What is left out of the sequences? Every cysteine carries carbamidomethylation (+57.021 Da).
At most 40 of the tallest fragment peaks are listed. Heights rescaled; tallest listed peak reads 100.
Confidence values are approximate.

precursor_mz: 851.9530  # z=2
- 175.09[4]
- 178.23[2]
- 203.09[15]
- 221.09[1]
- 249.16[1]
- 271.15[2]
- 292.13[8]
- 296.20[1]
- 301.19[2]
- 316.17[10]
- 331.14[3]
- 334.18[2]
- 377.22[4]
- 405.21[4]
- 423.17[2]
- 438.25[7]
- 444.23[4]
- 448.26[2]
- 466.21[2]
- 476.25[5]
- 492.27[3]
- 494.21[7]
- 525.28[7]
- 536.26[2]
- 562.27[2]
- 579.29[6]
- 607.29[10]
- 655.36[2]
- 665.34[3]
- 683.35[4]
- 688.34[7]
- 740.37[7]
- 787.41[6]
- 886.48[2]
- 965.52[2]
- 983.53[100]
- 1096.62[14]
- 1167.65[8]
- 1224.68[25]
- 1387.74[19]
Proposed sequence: MAIYGAIPVVYSHGPK - 99%
Elemental formula: C80H123N19O20S
Monoisotopic mass: 1701.8912 Da
Error: +0.1 ppm
Cleavages seen: 12 of 15
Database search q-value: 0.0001
Neutral mass: 1701.891 Da
Stretches of unproven order: M1-A2, G14-K16
Assigned peaks:
301.19	y(3)
438.25	y(4)
525.28	y(5)
688.34	y(6)
787.41	y(7)
886.48	y(8)
983.53	y(9)
492.27	y(9)²⁺
1096.62	y(10)
1167.65	y(11)
1224.68	y(12)
1387.74	y(13)
203.09	b(2)
316.17	b(3)
536.26	b(5)
607.29	b(6)
965.52	y(9)-H2O
175.09	a(2)
579.29	a(6)
221.09	int YG
292.13	int YGA
296.20	int PVV
334.18	int IYG
405.21	int AIYG
683.35	int PVVYSH

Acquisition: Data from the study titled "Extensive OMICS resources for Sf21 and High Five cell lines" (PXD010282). Species listed for the study: Spodoptera frugiperda and Trichoplusia ni. Sample details: strain: High Five; material: cells; extract: tryptic peptides, high pH reversed-phase prefractionated; method: MaxQuant Andromeda peak list, HCD FTMS. The proteins were cleaved with trypsin. Note that fragments of known charge are reported as if singly charged.